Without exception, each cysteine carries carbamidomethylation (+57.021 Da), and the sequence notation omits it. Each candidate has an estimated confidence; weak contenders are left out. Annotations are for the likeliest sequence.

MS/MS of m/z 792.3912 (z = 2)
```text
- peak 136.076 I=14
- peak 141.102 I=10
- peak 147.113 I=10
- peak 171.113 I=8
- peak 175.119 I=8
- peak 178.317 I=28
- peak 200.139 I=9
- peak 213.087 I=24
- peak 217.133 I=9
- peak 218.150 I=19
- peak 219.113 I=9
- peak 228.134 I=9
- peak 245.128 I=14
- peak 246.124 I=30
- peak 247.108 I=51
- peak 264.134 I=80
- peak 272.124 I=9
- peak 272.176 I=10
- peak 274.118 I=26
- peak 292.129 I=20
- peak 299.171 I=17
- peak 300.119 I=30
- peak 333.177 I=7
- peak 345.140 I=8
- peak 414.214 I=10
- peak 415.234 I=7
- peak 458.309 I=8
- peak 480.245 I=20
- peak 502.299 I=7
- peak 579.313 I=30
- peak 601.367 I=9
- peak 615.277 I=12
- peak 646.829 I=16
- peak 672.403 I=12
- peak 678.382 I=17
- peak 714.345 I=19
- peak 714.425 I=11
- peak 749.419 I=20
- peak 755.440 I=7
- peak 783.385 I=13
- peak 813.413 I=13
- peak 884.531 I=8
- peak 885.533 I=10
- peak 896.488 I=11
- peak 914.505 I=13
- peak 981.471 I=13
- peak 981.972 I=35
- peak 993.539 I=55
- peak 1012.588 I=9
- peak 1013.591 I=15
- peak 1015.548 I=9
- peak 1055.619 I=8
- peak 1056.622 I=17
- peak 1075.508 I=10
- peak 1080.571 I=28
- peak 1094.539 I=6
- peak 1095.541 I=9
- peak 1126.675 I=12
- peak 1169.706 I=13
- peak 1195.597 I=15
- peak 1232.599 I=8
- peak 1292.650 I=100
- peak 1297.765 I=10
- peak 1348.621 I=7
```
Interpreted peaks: y_12 at 1292.650; a_2 at 264.134; y_9 at 993.539; internal PDS at 300.119; y_5 at 579.313; y_10 at 1080.571; b_2-18 at 274.118; internal PD at 213.087; y_7 at 749.419; y_4 at 480.245; b_2 at 292.129; y_2 at 218.150; y_6 at 678.382; y_12^2+ at 646.829; y_11 at 1195.597; imm. Y at 136.076; internal PF at 245.128; precursor-18^2+ at 783.385; internal PDSPFA at 615.277; y_8 at 896.488; y_1 at 147.113; internal FA at 219.113; y_2-18 at 200.139; internal PF-28 at 217.133; internal AV at 171.113; internal PFAV at 415.234; y_3 at 333.177; b_12-18 at 1348.621
Proposed peptide: QYPDSPFAVVFDAK
Posterior probability: 99%
Formula: C75H106N16O22 | Precursor mass error: +0.7 ppm | Backbone bonds with an ion: 12 of 13 | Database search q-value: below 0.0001 | Measured neutral mass: 1582.768 Da | Order not shown by the fragments: Q1-Y2
Another precursor seems to contribute: LWNLVTQGAKPSFRPDKDFVNCMGALTGGQAVQQVK, charge 5, m/z 793.01; its peaks: b_3 at 414.214; y_4 at 502.299; y_5 at 601.367; y_6 at 672.403; y_9 at 914.505; y_10 at 1015.548

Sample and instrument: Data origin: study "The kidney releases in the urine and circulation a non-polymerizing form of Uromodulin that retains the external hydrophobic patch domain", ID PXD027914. Recorded for this sample: organism: Homo sapiens; method: Orbitrap Fusion Lumos, trypsin digest, EThcD. The peptides come from proteins digested with trypsin. Which fragmentation method? HCD.